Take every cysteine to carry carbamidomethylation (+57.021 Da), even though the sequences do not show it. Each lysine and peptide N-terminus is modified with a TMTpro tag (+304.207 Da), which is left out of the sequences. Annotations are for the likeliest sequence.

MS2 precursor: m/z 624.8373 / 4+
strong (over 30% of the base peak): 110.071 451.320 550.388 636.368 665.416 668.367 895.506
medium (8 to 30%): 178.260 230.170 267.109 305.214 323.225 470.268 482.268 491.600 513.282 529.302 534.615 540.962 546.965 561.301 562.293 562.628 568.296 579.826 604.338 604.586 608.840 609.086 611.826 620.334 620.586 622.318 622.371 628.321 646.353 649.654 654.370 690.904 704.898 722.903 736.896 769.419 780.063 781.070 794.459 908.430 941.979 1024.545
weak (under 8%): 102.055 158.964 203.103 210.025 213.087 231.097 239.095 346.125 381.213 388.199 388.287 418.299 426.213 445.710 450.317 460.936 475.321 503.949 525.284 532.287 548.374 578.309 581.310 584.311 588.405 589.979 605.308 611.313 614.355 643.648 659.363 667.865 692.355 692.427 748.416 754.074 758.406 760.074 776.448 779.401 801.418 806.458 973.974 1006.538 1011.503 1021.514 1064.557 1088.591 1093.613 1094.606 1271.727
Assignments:
  451.320 y1 +K
  550.388 y2 +V
  665.416 y3 +D
  794.459 y4 +E
  895.506 y5 +T
  1024.545 y6 +E
  581.310 y7++ +H
  1011.503 y14++
  418.299 b1 +L
  475.321 b2 +G
  588.405 b3 +L
  561.301 b7++
  611.826 b8++ +T
  668.367 b9++ +L
  736.896 b10++ +H
  491.600 b10+++
  801.418 b11++ +E
  534.615 b11+++
  568.296 b12+++ +T
  611.313 b13+++ +E
  973.974 b14++ +D
  649.654 b14+++
  776.448 y4-H2O
  1006.538 y6-H2O
  1271.727 b9-CH4SO
  659.363 b9-H2O++
  608.840 prec-CH4SO++++
  620.334 prec-H2O++++
  620.586 prec-NH3++++
  203.103 internal ET-CO
  213.087 internal ET-H2O
  231.097 internal ET
  267.109 internal HE
  346.125 internal TED
  102.055 imm. E
  110.071 imm. H
  305.214 whole tag
  609.086 prec-CH4SO++++ M+1
Best match: LGLM[+15.9949]RDDTLHETEDVK (confident)
Formula: C94[13C]14H180N24[15N]4O36S
Explained intensity: 53%
Bond coverage: 12 of 15
Protein: Cytochrome b-c1 complex subunit 7 (Uqcrb, Q9D855)
Position in protein: 30-45
Species: Mus musculus
Precursor neutral mass: 2495.320 Da
Residues whose order the peaks leave open: M4-D7

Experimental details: Taxonomy: Mus musculus. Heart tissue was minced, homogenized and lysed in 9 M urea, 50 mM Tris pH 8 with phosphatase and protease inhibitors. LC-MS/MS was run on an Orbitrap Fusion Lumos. Experimental condition: material: heart. Cleaved with trypsin. MS/MS on Orbitrap Fusion Lumos, fragmentation by HCD.